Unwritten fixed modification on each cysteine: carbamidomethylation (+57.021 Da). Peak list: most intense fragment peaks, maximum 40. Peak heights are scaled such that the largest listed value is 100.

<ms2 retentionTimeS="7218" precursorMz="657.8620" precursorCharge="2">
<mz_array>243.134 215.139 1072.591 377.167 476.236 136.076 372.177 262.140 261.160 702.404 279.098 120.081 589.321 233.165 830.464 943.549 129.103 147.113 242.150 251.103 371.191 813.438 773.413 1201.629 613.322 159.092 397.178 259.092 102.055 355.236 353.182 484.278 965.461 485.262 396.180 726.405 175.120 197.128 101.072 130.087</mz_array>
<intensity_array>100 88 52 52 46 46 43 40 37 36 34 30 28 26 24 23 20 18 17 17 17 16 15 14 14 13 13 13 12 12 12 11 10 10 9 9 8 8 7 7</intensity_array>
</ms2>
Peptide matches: {"IEELQLIVN[+0.9840]DK": "99%"}
Modifications: deamidation on N9 | Molecular formula: C58H99N13O21 | Monoisotopic mass: 1313.7078 Da | Backbone bonds with an ion: 10 of 10 | Protein match: 26S proteasome regulatory subunit 8 (PSMC5, P62195) | Protein's organism: Homo sapiens | Neutral mass: 1313.709 Da | Order taken from the database: none
Marked peaks: 243.134 -> b2, 215.139 -> a2, 1072.591 -> y9, 377.167 -> y3, 476.236 -> y4, 372.177 -> b3, 262.140 -> y2, 702.404 -> y6, 589.321 -> y5, 830.464 -> y7, 943.549 -> y8, 129.103 -> y1-H2O, 147.113 -> y1, 242.150 -> int. LQ, 371.191 -> int. ELQ, 813.438 -> y7-NH3, 1201.629 -> y10, 613.322 -> b5, 259.092 -> int. EE, 102.055 -> imm. E, 355.236 -> int. LQL, 353.182 -> int. ELQ-H2O, 484.278 -> int. ELQL, 485.262 -> b4, 726.405 -> b6, 101.072 -> imm. Q, 130.087 -> y1-NH3

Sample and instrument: Sample origin: Homo sapiens. The proteins had been digested by trypsin. Peptides were fragmented with HCD.